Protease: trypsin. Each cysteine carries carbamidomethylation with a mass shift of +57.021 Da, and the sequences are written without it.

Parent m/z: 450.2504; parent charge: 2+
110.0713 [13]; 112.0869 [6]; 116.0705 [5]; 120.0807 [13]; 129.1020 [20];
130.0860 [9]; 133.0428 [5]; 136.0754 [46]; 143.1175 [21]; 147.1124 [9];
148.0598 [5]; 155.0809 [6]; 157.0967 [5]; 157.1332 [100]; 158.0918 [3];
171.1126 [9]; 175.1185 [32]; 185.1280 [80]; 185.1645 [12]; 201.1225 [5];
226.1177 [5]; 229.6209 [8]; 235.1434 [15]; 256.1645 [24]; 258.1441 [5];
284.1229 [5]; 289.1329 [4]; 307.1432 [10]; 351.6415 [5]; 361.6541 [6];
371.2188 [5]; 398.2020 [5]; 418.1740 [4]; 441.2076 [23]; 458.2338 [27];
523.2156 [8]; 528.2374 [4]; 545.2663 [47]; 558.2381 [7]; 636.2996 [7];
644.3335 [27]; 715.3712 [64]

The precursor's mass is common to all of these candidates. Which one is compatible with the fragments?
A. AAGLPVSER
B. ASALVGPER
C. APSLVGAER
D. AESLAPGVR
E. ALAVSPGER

Choice E, ALAVSPGER. b and y ions that find a matching peak: 1 for A, 4 for B, 1 for C, 1 for D and 8 for E.

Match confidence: firm, 99%
Annotated peaks: a2 at 157.13, b2 at 185.13, y7 at 715.37, y5 at 545.27, y1 at 175.12, y6 at 644.33, y4 at 458.23, b3 at 256.16, y4-NH3 at 441.21, int AV-CO at 143.12, int AV at 171.11, y4++ at 229.62, Imm-R-NH3 at 112.09, int PG at 155.08, int AVS at 258.14, int PGE at 284.12, y5-NH3 at 528.24, y1-NH3 at 158.09